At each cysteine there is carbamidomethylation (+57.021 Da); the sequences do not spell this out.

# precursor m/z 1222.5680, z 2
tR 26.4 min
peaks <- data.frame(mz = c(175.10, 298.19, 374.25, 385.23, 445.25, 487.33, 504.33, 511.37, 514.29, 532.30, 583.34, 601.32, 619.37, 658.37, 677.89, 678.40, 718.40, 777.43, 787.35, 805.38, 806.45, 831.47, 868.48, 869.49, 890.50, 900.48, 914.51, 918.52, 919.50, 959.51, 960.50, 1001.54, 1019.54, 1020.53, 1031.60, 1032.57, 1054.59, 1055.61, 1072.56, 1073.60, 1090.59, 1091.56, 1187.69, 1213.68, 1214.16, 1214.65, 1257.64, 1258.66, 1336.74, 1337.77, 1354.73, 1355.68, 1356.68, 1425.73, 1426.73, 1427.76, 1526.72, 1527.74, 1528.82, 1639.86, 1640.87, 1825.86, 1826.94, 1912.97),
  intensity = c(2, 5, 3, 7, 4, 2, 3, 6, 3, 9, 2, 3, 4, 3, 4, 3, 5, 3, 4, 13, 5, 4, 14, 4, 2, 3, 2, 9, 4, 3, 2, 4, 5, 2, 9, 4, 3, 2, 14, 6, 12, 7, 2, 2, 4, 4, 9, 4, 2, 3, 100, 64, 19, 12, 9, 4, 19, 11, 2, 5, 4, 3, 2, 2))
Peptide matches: {"SPAEFSGEITAPPEYPMEHAQR": 0.99}
Modifications: none | Monoisotopic mass: 2443.1114 Da | Precursor error: +4.1 ppm | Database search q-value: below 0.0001 | Protein match: Sulfurtransferase (Nmar_0441, A9A5D8) | Protein positions: 170-191 | Protein's organism: Nitrosopumilus maritimus | Observed mass: 2443.121 Da | Stretches of unproven order: S1-E4, G7-E8, P13-E14, P16-E18, A20-Q21
Peak assignments:
175.10: y1
374.25: y3
511.37: y4
868.48: y7
1031.60: y8
1257.64: y10
1354.73: y11
677.89: y11++
1425.73: y12
1526.72: y13
1639.86: y14
1825.86: y16
1912.97: y17
385.23: b4
532.30: b5
619.37: b6
805.38: b8
918.52: b9
1019.54: b10
1090.59: b11
1187.69: b12
1336.74: y11-H2O
1337.77: y11-NH3
514.29: b5-H2O
601.32: b6-H2O
658.37: b7-H2O
787.35: b8-H2O
900.48: b9-H2O
1001.54: b10-H2O
1072.56: b11-H2O
504.33: a5
777.43: a8
890.50: a9
1213.68: precursor-H2O++
806.45: b8 13C
869.49: y7 13C
919.50: b9 13C
1020.53: b10 13C
1032.57: y8 13C
1073.60: b11-H2O 13C
1091.56: b11 13C
1258.66: y10 13C
1355.68: y11 13C
1426.73: y12 13C
1527.74: y13 13C
1640.87: y14 13C
1826.94: y16 13C

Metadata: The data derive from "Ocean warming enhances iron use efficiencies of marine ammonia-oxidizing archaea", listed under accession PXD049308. Source organism: Nitrosopumilus maritimus SCM1. The sample: strain: SCM1; material: whole cells; medium: trace metal clean medium with 1 mM ammonia. Cleavage enzyme: trypsin. These spectra were measured on Orbitrap Fusion. The fragment scans are low resolution (about ±0.5 m/z).